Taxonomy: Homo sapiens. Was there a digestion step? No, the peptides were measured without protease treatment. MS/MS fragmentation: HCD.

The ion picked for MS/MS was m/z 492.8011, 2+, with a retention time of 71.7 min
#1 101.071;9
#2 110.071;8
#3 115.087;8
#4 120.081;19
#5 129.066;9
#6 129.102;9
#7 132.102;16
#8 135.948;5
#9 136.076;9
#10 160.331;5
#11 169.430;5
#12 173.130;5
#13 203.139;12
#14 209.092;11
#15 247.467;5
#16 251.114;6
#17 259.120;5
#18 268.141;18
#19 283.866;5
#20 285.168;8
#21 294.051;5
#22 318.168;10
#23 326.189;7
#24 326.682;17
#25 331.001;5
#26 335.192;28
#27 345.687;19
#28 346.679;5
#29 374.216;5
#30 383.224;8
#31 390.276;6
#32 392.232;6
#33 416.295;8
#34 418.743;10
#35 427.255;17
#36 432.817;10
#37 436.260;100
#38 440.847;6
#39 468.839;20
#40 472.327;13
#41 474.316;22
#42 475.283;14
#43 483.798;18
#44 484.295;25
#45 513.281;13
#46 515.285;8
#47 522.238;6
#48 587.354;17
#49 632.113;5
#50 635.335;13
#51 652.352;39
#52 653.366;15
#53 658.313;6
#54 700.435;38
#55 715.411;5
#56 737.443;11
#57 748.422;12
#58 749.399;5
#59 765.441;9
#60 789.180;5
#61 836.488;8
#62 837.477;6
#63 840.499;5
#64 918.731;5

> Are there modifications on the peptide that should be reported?
No reportable modification.

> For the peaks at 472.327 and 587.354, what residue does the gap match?
Gap: 115.027 | Match: aspartate (D) | Residue mass: 115.027

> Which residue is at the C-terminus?
That is leucine or isoleucine (L/I).

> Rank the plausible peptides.
QRIDRLAL (confidence 99%)

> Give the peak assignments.
b5-NH3 at 652.352, y6 at 700.435, b5++ at 335.192, prec-NH3++ at 484.295, b2-NH3 at 268.141, prec-H2O++ at 483.798, b5-NH3++ at 326.682, y5 at 587.354, b7++ at 427.255, y1 at 132.102, y4 at 472.327, b4 at 513.281, y2 at 203.139, b7-NH3++ at 418.743, b6-NH3 at 765.441, a1 at 101.071, b2 at 285.168, b6-NH3++ at 383.224, b7-NH3 at 836.488, b5-H2O++ at 326.189

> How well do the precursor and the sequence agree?
The calculated m/z comes out at 492.8011, for an error of 0.0 ppm.